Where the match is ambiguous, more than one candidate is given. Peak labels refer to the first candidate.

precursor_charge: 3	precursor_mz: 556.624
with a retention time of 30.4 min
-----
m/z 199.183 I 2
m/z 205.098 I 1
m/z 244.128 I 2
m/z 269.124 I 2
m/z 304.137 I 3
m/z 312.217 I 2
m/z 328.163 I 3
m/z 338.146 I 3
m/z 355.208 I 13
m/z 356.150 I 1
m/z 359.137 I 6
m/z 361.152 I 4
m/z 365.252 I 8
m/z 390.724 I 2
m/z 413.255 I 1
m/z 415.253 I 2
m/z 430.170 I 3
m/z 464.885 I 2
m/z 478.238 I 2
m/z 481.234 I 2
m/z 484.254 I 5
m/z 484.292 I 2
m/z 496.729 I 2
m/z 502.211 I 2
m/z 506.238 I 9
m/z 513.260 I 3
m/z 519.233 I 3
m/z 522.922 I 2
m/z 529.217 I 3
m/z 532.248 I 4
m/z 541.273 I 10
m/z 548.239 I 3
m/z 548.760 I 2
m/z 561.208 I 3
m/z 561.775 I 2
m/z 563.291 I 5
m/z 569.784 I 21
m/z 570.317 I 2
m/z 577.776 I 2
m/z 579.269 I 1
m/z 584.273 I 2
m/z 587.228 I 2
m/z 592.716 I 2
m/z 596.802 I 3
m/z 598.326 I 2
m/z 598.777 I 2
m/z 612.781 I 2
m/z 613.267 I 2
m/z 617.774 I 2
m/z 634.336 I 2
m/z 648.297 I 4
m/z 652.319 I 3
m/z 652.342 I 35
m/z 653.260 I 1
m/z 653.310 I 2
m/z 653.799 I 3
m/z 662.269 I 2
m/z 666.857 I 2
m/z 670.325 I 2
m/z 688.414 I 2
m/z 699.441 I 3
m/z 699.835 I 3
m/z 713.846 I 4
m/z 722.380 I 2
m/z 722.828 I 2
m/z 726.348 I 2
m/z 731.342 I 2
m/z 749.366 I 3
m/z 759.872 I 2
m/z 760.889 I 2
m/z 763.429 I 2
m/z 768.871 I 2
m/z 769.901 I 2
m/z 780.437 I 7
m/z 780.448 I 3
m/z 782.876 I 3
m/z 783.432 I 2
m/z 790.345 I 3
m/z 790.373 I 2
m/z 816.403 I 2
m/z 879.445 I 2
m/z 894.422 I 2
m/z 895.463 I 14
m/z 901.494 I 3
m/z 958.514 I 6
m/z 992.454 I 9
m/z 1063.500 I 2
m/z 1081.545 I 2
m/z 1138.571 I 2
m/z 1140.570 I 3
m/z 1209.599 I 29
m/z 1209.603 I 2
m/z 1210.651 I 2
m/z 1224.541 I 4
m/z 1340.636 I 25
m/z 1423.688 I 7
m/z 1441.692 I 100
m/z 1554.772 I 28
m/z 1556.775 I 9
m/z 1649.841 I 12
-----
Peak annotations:
- 199.183: a2
- 244.128: internal DK
- 338.146: internal AEH
- 355.208: y3
- 359.137: internal GWD
- 361.152: internal TMAG
- 390.724: y7++
- 430.170: internal AGWD
- 481.234: y13+++
- 484.254: y4
- 506.238: internal PAEHA
- 541.273: y9++
- 569.784: y10++
- 634.336: y6-H2O
- 652.342: y6
- 780.437: y7
- 895.463: y8
- 1081.545: y9
- 1138.571: y10
- 1209.603: y11
- 1340.636: y12
- 1423.688: y13-H2O
- 1441.692: y13
- 1554.772: y14
ID: LLTMAGWDKPAEHAK (almost certain)
Theoretical neutral mass: 1666.8501 Da
Protein: Zinc metalloprotease (CCNA_03619, A0A0H3CCN8)
Location: 238-252
Precursor neutral mass: 1666.850 Da
Residues the ladder does not order: P10-A11, H13-K15

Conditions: Taxonomy: Caulobacter vibrioides NA1000. The peptides come from proteins digested with trypsin. The mass spectrometer used for acquisition was timsTOF Pro.